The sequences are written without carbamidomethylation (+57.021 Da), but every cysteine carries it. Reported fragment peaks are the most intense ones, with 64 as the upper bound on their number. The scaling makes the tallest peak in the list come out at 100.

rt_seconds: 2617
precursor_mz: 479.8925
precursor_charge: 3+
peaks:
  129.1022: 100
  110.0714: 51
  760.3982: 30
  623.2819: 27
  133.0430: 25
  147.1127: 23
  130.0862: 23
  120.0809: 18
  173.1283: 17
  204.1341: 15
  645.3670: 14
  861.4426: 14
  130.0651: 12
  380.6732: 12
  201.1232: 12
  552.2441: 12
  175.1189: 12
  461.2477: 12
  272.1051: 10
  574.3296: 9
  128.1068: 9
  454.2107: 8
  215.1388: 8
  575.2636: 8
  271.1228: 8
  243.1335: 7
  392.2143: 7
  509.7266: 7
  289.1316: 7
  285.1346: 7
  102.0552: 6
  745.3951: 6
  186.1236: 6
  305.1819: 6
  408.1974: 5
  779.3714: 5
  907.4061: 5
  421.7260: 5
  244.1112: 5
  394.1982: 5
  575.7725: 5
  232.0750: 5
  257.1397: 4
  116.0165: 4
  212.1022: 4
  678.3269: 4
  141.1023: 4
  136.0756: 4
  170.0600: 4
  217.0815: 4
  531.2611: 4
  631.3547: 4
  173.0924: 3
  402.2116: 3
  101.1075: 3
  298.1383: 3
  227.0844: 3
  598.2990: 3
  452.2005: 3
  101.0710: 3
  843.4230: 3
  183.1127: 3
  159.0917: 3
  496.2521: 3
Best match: CKLEFHACSTGK (confidence 99%)
PTMs: only the fixed ones
Formula: C60H96N18O19S2
Precursor error: +1.1 ppm
Protein's organism: Homo sapiens
Observed mass: 1436.656 Da
Assignments:
mz,ion
147.11,y1
204.13,y2
305.18,y3
392.21,y4
552.24,y5
623.28,y6
380.67,y7^2+
907.41,y8
454.21,y8^2+
289.13,b2
402.21,b3
531.26,b4
678.33,b5
408.20,b6^2+
129.10,y1-H2O
130.09,y1-NH3
186.12,y2-H2O
509.73,y9-H2O^2+
271.12,b2-H2O
272.11,b2-NH3
133.04,a1
215.14,internal LE-CO
232.08,internal AC
243.13,internal LE
257.14,internal FH-CO
285.13,internal FH
101.11,Imm-K
102.06,Imm-E
110.07,Imm-H
120.08,Imm-F

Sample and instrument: The sample was prepared from Homo sapiens. Culture supernatants and isolated exosomes from mock- or RSV-infected epithelial cells; quantitative shotgun proteomics on a Q Exactive. Protein digestion was performed with trypsin. Fragmentation mode: HCD.